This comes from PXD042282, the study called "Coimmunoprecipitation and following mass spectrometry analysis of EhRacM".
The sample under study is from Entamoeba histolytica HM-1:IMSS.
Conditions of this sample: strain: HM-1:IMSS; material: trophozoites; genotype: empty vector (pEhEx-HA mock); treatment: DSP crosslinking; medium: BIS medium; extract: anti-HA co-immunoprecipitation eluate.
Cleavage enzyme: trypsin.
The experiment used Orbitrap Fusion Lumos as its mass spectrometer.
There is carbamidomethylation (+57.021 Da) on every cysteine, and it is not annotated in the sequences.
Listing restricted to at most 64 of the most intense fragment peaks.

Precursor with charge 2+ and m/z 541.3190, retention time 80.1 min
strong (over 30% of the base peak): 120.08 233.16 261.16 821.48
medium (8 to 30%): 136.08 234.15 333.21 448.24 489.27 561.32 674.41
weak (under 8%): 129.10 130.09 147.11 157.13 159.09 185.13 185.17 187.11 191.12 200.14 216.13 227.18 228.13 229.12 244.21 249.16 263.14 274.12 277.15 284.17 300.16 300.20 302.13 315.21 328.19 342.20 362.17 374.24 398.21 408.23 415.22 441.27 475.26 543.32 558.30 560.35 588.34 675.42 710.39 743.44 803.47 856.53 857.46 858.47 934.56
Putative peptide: FIFLIDVSK, 0.99
Modifications: none
Formula: C54H84N10O13
Share of listed intensity explained: 83%
Bond coverage: 8 of 8
Protein: Protein transport protein Sec24, putative (EHI_048310, A0A8U0WPL7)
Location: 283-291
Organism: Entamoeba histolytica
Precursor neutral mass: 1080.623 Da
Order not fixed by the main ion series: none
Fragment assignments: imm(F) at 120.08, y1-H2O at 129.10, y1-NH3 at 130.09, y1 at 147.11, int VS at 187.11, y2-H2O at 216.13, int LI at 227.18, int ID at 229.12, a2 at 233.16, y2 at 234.15, b2 at 261.16, int DVS at 302.13, y3-H2O at 315.21, int IDV at 328.19, y3 at 333.21, int LID at 342.20, int IFL at 374.24, b3 at 408.23, int IDVS at 415.22, int LIDV at 441.27, y4 at 448.24, int FLID at 489.27, y5-H2O at 543.32, y5 at 561.32, y6 at 674.41, y7-H2O at 803.47, y7 at 821.48, y8 at 934.56